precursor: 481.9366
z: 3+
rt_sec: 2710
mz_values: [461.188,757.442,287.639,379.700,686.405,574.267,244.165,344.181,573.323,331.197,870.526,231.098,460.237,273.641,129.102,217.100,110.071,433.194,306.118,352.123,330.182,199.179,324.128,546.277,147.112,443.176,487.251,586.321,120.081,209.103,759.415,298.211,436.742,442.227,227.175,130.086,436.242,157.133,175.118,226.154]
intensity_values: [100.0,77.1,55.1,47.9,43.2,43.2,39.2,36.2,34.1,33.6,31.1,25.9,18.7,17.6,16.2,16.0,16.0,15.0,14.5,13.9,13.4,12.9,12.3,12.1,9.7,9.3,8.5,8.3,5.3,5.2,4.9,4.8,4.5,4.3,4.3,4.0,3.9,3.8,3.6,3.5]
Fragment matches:
  147.112 y1
  244.165 y2
  331.197 y3
  460.237 y4
  573.323 y5
  686.405 y6
  757.442 y7
  870.526 y8
  209.103 b2
  324.128 b3
  461.188 b4
  231.098 b4^2
  574.267 b5
  287.639 b5^2
  344.181 b6^2
  379.700 b7^2
  436.242 b8^2
  129.102 y1-H2O
  130.086 y1-NH3
  226.154 y2-H2O
  442.227 y4-H2O
  306.118 b3-H2O
  443.176 b4-H2O
  433.194 a4
  546.277 a5
  199.179 int. LL-CO
  227.175 int. LL
  298.211 int. LLA
  110.071 immonium H
Peptide candidates:
  HADHLLALLESPK | 0.99
PTMs: none
Calculated monoisotopic mass: 1442.7882 Da
Precursor error: -0.1 ppm
Intensity explained: 88%
Bond coverage: 11 of 12
From protein: Zinc transporter ZIP4 (SLC39A4, Q6P5W5)
Residues: 122-134
Protein's organism: Homo sapiens
Observed mass: 1442.788 Da
Order taken from the database: H1-A2

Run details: Biological source: Homo sapiens. Method used for fragmentation: HCD.